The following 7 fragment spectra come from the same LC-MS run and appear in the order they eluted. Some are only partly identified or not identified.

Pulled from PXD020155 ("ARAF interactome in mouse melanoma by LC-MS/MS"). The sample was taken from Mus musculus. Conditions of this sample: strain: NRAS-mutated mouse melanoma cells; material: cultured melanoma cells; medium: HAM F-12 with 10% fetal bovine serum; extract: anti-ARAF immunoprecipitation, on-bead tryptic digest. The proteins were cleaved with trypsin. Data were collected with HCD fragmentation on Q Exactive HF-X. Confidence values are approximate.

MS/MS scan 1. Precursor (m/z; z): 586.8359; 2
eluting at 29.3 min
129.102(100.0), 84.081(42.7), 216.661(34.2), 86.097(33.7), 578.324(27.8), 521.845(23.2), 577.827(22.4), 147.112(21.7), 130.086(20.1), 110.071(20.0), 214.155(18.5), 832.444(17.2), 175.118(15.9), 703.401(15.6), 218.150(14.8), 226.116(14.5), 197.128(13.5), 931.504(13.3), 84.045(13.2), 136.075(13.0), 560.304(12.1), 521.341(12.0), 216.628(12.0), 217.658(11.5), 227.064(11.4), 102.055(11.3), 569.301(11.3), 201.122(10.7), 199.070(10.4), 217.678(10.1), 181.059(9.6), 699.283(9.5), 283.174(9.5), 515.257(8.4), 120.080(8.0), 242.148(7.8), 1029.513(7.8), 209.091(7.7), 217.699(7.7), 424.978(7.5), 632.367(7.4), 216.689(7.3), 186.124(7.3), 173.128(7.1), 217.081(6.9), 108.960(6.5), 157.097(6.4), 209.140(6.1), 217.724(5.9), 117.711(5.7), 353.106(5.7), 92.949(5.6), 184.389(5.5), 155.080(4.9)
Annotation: 84.045 is E-H2O immonium; 84.081 is K-NH3 immonium; 86.097 is L/I immonium; 102.055 is E immonium; 129.102 is y1-H2O; 130.086 is y1-NH3; 147.112 is y1; 214.155 is a2; 242.148 is b2; 577.827 is p-H2O++; 578.324 is p-NH3++; 632.367 is y5; 703.401 is y6; 832.444 is y7; 931.504 is y8
Hits: {"QLVEASERLK": "90%"}
Modifications: none
Theoretical neutral mass: 1171.6561 Da
Matched intensity: 48%
Bonds covered: 5 of 9
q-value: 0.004
Protein's organism: Mus musculus

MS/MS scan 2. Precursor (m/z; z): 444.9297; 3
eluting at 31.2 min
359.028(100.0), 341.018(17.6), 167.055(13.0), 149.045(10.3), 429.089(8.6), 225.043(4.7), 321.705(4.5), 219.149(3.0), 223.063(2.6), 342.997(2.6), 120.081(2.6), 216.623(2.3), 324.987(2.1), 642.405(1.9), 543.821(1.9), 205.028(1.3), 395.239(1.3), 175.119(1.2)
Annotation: 120.081 is F immonium; 175.119 is y1; 219.149 is a2; 543.821 is y10++
Hits: {"FVAKDSAGLRIR": "60%"}

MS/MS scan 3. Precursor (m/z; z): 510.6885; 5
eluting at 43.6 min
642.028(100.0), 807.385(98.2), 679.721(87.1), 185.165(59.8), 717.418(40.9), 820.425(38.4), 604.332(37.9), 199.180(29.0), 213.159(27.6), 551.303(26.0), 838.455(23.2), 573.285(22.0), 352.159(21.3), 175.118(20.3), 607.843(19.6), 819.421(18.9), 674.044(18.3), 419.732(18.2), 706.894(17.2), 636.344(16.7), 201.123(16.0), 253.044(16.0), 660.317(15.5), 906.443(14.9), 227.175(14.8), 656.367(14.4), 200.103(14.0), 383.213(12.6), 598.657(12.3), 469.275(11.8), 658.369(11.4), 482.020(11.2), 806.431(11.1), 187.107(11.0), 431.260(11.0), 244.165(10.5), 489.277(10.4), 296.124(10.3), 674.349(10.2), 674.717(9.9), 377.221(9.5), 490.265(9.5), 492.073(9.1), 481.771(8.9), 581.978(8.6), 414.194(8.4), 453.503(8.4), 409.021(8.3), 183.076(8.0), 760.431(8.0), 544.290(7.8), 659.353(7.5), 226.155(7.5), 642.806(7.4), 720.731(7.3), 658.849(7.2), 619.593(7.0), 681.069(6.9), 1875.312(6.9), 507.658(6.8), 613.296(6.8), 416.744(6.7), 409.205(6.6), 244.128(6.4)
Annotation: 175.118 is y1; 383.213 is y3; 551.303 is y9++; 604.332 is y15+++; 607.843 is y10++; 642.028 is y16+++; 658.369 is y11++; 679.721 is y17+++; 706.894 is y12++; 717.418 is y18+++
Hits: {"NGDILLLNRQPTLHRPSIQAHR": "90%"}
Modifications: none
Theoretical neutral mass: 2548.4099 Da
Matched intensity: 32%
Bonds covered: 10 of 21
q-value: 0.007
Protein's organism: Mus musculus

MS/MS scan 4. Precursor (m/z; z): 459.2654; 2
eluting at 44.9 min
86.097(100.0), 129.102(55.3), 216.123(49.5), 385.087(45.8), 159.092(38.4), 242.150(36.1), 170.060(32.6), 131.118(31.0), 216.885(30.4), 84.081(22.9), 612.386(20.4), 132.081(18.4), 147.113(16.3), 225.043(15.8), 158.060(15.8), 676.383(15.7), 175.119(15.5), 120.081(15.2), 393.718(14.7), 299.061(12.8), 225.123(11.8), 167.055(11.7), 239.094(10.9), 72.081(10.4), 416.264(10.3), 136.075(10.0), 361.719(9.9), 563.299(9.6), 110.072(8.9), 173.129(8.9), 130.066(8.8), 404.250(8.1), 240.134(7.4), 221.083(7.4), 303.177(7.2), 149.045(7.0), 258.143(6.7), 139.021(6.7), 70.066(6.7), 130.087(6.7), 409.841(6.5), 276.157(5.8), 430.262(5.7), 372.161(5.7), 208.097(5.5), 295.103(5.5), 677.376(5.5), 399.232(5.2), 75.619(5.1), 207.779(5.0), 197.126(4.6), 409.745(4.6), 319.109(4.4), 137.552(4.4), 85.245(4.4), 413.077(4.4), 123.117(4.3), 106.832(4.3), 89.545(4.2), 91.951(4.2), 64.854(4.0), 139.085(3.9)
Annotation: 86.097 is L/I immonium; 175.119 is y1; 225.123 is b2-NH3; 242.150 is b2; 303.177 is y2; 399.232 is y3-NH3; 416.264 is y3; 563.299 is y4; 612.386 is y5-CH4SO; 676.383 is y5
Hits: {"LQIM(+15.99)LQR": "85%"}
Modifications: oxidation on M4
Theoretical neutral mass: 916.5164 Da
Matched intensity: 26%
Bonds covered: 5 of 6
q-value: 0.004

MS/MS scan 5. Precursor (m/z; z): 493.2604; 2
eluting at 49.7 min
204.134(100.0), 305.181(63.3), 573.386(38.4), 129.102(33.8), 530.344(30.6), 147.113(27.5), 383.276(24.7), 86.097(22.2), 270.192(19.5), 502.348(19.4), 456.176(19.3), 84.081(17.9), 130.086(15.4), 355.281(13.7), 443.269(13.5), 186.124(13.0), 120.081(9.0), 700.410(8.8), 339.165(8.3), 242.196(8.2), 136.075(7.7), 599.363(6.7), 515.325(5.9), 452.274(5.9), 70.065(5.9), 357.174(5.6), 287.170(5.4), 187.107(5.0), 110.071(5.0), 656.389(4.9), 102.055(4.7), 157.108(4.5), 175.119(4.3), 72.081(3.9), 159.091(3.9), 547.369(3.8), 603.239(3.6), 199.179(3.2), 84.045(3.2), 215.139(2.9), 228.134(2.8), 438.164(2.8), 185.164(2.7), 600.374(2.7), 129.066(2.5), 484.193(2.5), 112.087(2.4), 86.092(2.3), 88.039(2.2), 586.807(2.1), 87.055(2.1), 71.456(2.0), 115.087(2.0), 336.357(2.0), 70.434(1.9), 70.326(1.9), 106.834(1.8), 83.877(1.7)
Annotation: no ion series assigned
Hits: not identified

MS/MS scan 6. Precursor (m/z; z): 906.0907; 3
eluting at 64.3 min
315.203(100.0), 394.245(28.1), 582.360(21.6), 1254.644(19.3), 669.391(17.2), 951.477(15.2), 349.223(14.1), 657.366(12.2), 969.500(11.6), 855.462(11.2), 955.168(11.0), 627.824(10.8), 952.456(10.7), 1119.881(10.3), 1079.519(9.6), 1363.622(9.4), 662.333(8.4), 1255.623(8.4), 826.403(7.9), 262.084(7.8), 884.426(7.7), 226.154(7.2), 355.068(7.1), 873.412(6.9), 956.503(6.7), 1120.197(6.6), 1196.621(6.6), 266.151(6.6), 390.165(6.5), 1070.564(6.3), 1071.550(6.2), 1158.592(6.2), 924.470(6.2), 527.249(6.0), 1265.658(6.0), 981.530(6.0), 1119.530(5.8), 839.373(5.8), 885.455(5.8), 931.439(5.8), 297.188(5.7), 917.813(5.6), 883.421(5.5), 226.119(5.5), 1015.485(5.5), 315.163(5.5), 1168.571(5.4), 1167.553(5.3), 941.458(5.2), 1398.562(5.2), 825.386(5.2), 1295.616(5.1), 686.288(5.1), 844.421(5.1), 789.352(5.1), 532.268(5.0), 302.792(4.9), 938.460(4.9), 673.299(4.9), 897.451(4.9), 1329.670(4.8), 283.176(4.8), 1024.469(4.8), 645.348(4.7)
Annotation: no ion series assigned
Hits: unidentified

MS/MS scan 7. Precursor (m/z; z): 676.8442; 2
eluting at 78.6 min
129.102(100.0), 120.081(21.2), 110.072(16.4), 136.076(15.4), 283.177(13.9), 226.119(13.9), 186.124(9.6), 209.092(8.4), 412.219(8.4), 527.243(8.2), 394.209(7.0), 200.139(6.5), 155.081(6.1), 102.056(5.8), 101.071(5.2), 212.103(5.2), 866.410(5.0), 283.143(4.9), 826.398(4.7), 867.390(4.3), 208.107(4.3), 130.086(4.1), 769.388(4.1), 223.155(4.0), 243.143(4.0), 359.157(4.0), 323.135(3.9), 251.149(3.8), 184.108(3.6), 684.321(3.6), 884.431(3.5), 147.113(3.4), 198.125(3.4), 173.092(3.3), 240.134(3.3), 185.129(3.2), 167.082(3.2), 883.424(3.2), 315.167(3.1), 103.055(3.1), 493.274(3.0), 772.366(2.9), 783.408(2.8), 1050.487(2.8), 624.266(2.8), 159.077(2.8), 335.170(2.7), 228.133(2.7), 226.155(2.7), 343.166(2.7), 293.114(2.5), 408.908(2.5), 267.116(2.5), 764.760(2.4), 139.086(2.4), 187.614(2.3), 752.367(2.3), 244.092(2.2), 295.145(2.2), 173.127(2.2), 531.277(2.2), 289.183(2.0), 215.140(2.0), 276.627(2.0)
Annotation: 120.081 is F immonium; 129.102 is y1-H2O; 130.086 is y1-NH3; 147.113 is y1; 226.155 is b2; 493.274 is b5-H2O; 772.366 is b7; 1050.487 is b9
Hits: {"KPAVDM(+15.99)NFMRK": "30%"}